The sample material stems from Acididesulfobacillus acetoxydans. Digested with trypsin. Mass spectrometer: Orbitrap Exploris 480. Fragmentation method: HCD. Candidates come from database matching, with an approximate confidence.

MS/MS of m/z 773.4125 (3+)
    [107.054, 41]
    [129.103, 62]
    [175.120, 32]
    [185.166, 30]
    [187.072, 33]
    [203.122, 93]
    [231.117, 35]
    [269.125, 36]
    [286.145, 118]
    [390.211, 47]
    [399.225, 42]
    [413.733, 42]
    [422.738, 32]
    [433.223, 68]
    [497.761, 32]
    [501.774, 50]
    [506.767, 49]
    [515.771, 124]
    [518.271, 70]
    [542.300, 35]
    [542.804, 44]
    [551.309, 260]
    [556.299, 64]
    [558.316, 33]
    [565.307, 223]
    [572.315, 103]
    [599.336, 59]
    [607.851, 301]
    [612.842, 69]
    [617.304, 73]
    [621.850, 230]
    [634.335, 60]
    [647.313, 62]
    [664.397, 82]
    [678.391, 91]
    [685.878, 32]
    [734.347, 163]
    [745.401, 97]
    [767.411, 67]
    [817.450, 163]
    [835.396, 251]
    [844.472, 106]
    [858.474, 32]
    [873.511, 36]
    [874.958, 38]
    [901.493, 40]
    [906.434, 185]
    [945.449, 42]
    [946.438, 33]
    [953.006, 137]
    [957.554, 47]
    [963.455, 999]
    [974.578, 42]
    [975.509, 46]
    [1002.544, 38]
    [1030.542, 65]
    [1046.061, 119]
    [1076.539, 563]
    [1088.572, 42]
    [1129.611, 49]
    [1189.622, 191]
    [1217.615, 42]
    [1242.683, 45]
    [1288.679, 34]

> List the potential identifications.
ERFPSKVGEVILGATSEQGGTR
Est. probability: 99%

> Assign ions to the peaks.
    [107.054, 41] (unassigned)
    [129.103, 62] (unassigned)
    [175.120, 32] (y1)
    [185.166, 30] (unassigned)
    [187.072, 33] (int(GE))
    [203.122, 93] (unassigned)
    [231.117, 35] (unassigned)
    [269.125, 36] (b2-NH3)
    [286.145, 118] (unassigned)
    [390.211, 47] (y4)
    [399.225, 42] (int(GEVI))
    [413.733, 42] (b7-H2O++)
    [422.738, 32] (b7++)
    [433.223, 68] (b3)
    [497.761, 32] (unassigned)
    [501.774, 50] (unassigned)
    [506.767, 49] (b9-H2O++)
    [515.771, 124] (b9++)
    [518.271, 70] (y5)
    [542.300, 35] (unassigned)
    [542.804, 44] (unassigned)
    [551.309, 260] (unassigned)
    [556.299, 64] (b10-H2O++)
    [558.316, 33] (unassigned)
    [565.307, 223] (b10++)
    [572.315, 103] (unassigned)
    [599.336, 59] (unassigned)
    [607.851, 301] (unassigned)
    [612.842, 69] (b11-H2O++)
    [617.304, 73] (b5)
    [621.850, 230] (b11++)
    [634.335, 60] (unassigned)
    [647.313, 62] (y6)
    [664.397, 82] (unassigned)
    [678.391, 91] (b12++)
    [685.878, 32] (unassigned)
    [734.347, 163] (y7)
    [745.401, 97] (b6)
    [767.411, 67] (precursor-H2O+++)
    [817.450, 163] (unassigned)
    [835.396, 251] (y8)
    [844.472, 106] (b7)
    [858.474, 32] (unassigned)
    [873.511, 36] (unassigned)
    [874.958, 38] (unassigned)
    [901.493, 40] (b8)
    [906.434, 185] (y9)
    [945.449, 42] (y10-H2O)
    [946.438, 33] (unassigned)
    [953.006, 137] (unassigned)
    [957.554, 47] (unassigned)
    [963.455, 999] (y10)
    [974.578, 42] (unassigned)
    [975.509, 46] (unassigned)
    [1002.544, 38] (a9)
    [1030.542, 65] (b9)
    [1046.061, 119] (unassigned)
    [1076.539, 563] (y11)
    [1088.572, 42] (unassigned)
    [1129.611, 49] (b10)
    [1189.622, 191] (y12)
    [1217.615, 42] (unassigned)
    [1242.683, 45] (b11)
    [1288.679, 34] (y13)

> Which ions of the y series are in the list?
y1, y4, y5, y6, y7, y8, y9, y10, y11, y12 and y13.

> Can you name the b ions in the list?
b3, b5, b6, b7, b8, b9, b10, b11 and b12.

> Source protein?
CO dehydrogenase/acetyl-CoA synthase delta subunit (DEACI_1301, A0A8S0Y3A1), residues 8 to 29.